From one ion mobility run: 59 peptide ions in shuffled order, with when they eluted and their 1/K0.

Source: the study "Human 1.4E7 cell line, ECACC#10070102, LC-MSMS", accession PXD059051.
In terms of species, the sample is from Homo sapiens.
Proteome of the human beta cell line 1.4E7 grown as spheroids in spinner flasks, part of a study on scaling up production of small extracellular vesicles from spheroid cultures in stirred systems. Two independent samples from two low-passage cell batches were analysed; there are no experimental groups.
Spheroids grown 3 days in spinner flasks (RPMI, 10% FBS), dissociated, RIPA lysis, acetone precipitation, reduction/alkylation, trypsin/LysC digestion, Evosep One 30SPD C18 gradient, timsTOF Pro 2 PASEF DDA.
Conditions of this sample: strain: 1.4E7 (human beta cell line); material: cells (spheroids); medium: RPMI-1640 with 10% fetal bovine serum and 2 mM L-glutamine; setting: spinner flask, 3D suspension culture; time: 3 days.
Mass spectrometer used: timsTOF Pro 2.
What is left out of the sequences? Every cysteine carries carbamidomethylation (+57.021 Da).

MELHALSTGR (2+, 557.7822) RT 14.4 min; 1/K0 = 0.870
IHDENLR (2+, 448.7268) RT 5.6 min; 1/K0 = 0.807
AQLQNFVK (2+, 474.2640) RT 17.7 min; 1/K0 = 0.809
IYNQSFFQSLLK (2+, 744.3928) RT 38.8 min; 1/K0 = 1.020
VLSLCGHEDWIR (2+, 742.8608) RT 27.4 min; 1/K0 = 1.047
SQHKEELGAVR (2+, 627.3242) RT 5.6 min; 1/K0 = 0.926
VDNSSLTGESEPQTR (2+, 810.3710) RT 10.5 min; 1/K0 = 1.011
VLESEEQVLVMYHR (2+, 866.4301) RT 27.6 min; 1/K0 = 1.133
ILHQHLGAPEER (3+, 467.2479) RT 8.2 min; 1/K0 = 0.771
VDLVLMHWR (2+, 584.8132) RT 32.9 min; 1/K0 = 0.927
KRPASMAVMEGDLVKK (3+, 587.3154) RT 13.9 min; 1/K0 = 0.908
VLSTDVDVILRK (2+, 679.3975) RT 27.1 min; 1/K0 = 1.006
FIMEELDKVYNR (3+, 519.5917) RT 31.6 min; 1/K0 = 0.775
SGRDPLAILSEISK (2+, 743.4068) RT 35.8 min; 1/K0 = 1.001
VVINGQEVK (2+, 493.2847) RT 12.3 min; 1/K0 = 0.812
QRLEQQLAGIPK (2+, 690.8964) RT 18.2 min; 1/K0 = 0.988
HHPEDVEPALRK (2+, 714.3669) RT 7.0 min; 1/K0 = 0.972
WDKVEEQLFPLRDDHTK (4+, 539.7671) RT 25.8 min; 1/K0 = 0.768
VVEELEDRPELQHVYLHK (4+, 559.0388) RT 21.2 min; 1/K0 = 0.844
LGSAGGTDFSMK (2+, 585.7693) RT 17.0 min; 1/K0 = 0.869
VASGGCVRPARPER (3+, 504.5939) RT 5.5 min; 1/K0 = 0.810
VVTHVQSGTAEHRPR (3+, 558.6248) RT 5.0 min; 1/K0 = 0.796
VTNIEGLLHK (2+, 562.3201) RT 22.9 min; 1/K0 = 0.880
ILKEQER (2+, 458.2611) RT 4.7 min; 1/K0 = 0.785
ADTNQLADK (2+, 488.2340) RT 6.2 min; 1/K0 = 0.783
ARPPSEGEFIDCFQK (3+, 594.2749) RT 24.0 min; 1/K0 = 0.886
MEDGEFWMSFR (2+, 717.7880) RT 37.4 min; 1/K0 = 0.961
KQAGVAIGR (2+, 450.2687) RT 6.4 min; 1/K0 = 0.784
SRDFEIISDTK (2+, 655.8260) RT 17.8 min; 1/K0 = 0.957
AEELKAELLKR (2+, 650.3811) RT 14.3 min; 1/K0 = 0.958
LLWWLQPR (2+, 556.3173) RT 39.6 min; 1/K0 = 0.835
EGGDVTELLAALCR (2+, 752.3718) RT 41.3 min; 1/K0 = 0.999
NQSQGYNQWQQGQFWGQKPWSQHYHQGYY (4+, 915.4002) RT 29.9 min; 1/K0 = 1.026
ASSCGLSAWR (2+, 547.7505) RT 17.7 min; 1/K0 = 0.838
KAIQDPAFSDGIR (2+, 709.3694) RT 16.8 min; 1/K0 = 0.982
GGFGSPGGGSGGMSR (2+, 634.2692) RT 10.9 min; 1/K0 = 0.895
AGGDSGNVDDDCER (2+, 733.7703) RT 5.6 min; 1/K0 = 0.929
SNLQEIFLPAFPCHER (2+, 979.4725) RT 35.5 min; 1/K0 = 1.178
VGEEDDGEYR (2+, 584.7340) RT 7.6 min; 1/K0 = 0.865
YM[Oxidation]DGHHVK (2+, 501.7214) RT 2.2 min; 1/K0 = 0.800
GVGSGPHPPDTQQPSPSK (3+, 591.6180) RT 8.2 min; 1/K0 = 0.768
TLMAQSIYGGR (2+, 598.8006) RT 21.2 min; 1/K0 = 0.899
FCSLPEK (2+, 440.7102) RT 12.3 min; 1/K0 = 0.787
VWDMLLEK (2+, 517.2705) RT 32.9 min; 1/K0 = 0.833
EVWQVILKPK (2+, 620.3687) RT 29.2 min; 1/K0 = 0.958
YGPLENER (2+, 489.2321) RT 20.0 min; 1/K0 = 0.788
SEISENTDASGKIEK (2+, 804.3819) RT 8.7 min; 1/K0 = 1.039
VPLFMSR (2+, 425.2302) RT 24.7 min; 1/K0 = 0.765
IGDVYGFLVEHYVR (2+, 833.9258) RT 37.0 min; 1/K0 = 1.144
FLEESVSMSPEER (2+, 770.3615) RT 22.9 min; 1/K0 = 1.014
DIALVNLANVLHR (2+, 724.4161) RT 38.7 min; 1/K0 = 1.053
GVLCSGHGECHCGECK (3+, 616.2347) RT 5.6 min; 1/K0 = 0.867
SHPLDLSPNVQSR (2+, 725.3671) RT 15.1 min; 1/K0 = 0.985
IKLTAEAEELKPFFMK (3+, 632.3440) RT 33.4 min; 1/K0 = 0.949
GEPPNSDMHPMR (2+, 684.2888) RT 8.4 min; 1/K0 = 0.929
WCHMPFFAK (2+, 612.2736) RT 28.4 min; 1/K0 = 0.914
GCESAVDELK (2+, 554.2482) RT 13.2 min; 1/K0 = 0.866
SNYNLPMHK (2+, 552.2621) RT 12.3 min; 1/K0 = 0.849
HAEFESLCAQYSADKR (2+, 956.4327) RT 16.5 min; 1/K0 = 1.170